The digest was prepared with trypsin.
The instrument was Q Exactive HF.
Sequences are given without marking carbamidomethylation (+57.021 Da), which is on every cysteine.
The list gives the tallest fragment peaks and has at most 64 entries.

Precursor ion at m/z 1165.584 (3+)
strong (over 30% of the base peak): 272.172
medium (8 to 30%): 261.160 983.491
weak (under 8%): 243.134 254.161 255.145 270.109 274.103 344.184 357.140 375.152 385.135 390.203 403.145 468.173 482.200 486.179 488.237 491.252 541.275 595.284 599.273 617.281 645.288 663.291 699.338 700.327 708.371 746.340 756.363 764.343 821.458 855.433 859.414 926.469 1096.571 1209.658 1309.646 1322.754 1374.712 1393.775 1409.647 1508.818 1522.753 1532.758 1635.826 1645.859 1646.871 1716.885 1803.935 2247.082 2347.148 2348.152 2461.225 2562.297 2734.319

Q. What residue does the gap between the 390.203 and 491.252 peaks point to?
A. Subtraction gives 101.049, which matches the residue mass of threonine (T) (101.048).

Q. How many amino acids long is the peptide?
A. Length: 35 residues.

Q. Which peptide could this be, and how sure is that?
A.
* FLETGDTLTDDDLAAISAHDAILLGAVGGTPGDPR (prob. 0.99)

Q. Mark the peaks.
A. 272.172: y2 | 541.275: y5 | 699.338: y7 | 756.363: y8 | 855.433: y9 | 926.469: y10 | 983.491: y11 | 1096.571: y12 | 1209.658: y13 | 1322.754: y14 | 1393.775: y15 | 1508.818: y16 | 1645.859: y17 | 1716.885: y18 | 1803.935: y19 | 1309.646: y27²⁺ | 261.160: b2 | 390.203: b3 | 491.252: b4 | 663.291: b6 | 764.343: b7 | 254.161: y2-H2O | 255.145: y2-NH3 | 645.288: b6-H2O | 746.340: b7-H2O | 859.414: b8-H2O | 243.134: internal LE | 270.109: internal PGD | 274.103: internal TGD | 344.184: internal LET | 375.152: internal TGDT | 403.145: internal ETGD | 1646.871: y17 M+1

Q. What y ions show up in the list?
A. y2, y5, y7, y8, y9, y10, y11, y12, y13, y14, y15, y16, y17, y18, y19 and y27.

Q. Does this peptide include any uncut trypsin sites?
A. It has none.

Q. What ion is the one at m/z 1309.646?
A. The annotation at m/z 1309.646 is y27²⁺, which stands for the last 27 residues (TDDDLAAISAHDAILLGAVGGTPGDPR), charge 2+.